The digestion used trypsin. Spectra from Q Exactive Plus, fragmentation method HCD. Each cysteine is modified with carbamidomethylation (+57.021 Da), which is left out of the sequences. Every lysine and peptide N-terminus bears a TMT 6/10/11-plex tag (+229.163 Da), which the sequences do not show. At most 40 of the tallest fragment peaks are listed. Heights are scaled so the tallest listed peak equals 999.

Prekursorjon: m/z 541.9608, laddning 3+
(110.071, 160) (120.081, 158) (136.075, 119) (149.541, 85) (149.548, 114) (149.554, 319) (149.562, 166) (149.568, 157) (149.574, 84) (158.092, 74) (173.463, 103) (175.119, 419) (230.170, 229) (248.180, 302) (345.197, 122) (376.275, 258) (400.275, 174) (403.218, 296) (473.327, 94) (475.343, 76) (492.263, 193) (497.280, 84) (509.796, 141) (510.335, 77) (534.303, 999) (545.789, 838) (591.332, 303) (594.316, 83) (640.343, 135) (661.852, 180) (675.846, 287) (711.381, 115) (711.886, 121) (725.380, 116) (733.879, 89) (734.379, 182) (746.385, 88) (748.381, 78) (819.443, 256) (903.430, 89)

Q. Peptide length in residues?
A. Peptide length = 11 residues.

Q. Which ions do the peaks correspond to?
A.
175.12 y1 +R
534.30 y4 +PYV
403.22 y6^2 +RD
640.34 y10^2
345.20 b1 +D
492.26 b2 +F
591.33 b3 +V
819.44 b5 +LD
545.79 b7^2 +RD
594.32 b8^2 +P
675.85 b9^2 +Y
725.38 b10^2 +V
158.09 y1-NH3
903.43 y7-NH3
120.08 immonium F
136.08 immonium Y
230.17 tag ion

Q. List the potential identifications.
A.
* DFVLDRDPYVR (confidence 0.99)

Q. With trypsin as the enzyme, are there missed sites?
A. Cleavage did not occur after R6; the total is 1.

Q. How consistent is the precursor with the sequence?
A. The calculated m/z equals 541.9613; accordingly, the error equals -0.8 ppm.

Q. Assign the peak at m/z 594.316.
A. The peak at m/z 594.316 is assigned to b8^2, which represents the first 8 residues (DFVLDRDP), charge 2+.